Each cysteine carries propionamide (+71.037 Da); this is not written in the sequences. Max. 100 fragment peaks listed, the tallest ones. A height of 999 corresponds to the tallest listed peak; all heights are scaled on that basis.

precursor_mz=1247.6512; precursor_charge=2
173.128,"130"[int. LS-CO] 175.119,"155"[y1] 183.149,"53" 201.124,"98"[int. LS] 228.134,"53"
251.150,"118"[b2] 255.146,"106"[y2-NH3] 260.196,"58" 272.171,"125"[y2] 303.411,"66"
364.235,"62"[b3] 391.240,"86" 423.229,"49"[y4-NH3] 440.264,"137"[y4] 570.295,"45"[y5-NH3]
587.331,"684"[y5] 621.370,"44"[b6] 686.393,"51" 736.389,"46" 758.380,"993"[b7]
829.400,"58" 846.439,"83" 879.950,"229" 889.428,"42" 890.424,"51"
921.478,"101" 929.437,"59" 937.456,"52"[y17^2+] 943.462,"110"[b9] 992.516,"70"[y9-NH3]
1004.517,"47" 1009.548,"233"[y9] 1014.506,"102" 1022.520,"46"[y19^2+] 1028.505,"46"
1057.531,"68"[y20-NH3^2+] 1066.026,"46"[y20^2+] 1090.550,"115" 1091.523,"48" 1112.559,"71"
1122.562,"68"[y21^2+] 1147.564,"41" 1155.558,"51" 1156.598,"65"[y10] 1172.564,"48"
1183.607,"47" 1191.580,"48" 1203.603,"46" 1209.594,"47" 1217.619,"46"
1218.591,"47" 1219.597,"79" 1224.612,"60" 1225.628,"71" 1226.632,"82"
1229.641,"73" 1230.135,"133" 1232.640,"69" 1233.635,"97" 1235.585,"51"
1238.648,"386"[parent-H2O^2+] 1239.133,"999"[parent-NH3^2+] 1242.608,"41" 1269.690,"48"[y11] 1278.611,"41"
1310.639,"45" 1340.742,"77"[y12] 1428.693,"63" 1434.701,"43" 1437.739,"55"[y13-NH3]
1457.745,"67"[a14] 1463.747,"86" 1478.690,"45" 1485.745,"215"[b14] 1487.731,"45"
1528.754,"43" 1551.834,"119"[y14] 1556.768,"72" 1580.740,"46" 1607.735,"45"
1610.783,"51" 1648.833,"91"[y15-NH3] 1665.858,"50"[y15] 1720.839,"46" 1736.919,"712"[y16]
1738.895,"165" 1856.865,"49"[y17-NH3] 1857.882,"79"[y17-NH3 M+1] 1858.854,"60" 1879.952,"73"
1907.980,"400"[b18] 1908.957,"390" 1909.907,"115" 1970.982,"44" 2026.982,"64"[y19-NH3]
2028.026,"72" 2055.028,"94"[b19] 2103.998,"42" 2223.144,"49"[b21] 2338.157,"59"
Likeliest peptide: LHLSGIDANPNALFPPVEFPAPR, carrying a sodium ion in place of a proton (+21.982 Da) at an undetermined site (90%)
Organism: Homo sapiens; Precursor neutral mass: 2493.288 Da

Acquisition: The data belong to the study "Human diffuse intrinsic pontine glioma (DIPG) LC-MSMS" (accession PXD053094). The biological material was derived from Homo sapiens. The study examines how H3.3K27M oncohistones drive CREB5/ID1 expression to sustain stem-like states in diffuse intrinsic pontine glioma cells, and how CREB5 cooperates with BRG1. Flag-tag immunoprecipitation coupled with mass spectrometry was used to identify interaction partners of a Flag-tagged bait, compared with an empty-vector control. Conditions of this sample: material: anti-Flag immunoprecipitate from whole-cell lysate; extract: Flag affinity pull-down, SDS-PAGE gel bands. Digested with trypsin. Acquisition: HCD on Q Exactive HF.